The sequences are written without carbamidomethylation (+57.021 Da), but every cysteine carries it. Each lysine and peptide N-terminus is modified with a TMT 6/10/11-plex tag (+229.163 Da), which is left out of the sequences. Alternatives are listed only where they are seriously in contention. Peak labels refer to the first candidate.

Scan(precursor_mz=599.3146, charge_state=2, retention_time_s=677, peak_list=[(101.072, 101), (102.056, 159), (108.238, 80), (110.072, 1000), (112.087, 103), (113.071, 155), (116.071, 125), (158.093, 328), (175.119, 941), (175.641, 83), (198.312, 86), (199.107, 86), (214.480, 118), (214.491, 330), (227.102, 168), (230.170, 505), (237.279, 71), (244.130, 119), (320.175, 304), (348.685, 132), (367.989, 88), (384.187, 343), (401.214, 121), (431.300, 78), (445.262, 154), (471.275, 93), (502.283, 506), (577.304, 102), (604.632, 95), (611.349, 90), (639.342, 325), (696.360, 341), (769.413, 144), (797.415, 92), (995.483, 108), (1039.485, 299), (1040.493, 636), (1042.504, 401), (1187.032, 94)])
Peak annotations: y1 (175.119) | y3 (401.214) | b3 (445.262) | b4 (502.283) | b5 (639.342) | b5^2 (320.175) | b6 (696.360) | b6^2 (348.685) | b7 (797.415) | y1-NH3 (158.093) | y3-NH3 (384.187) | a5 (611.349) | a7 (769.413) | int. TP (199.107) | int. PE (227.102) | immonium E (102.056) | immonium H (110.072) | immonium R-NH3 (112.087) | tag ion (230.170)
Putative peptide: GSAGHGTPER (almost certain)
Chemical formula: C46[13C]4H81N16[15N]O17; Calculated monoisotopic mass: 1196.6101 Da; Bond coverage: 6 of 9; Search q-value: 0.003; Protein's organism: Mus musculus; Observed mass: 1196.615 Da; Residues the ladder does not order: G1-A3, P8-E9

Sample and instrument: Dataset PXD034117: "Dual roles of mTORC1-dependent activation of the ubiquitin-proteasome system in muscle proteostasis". Sample source (organism): Mus musculus. Sample details: material: skeletal muscle. Proteins were subjected to digestion with trypsin. These spectra were measured on Q Exactive HF.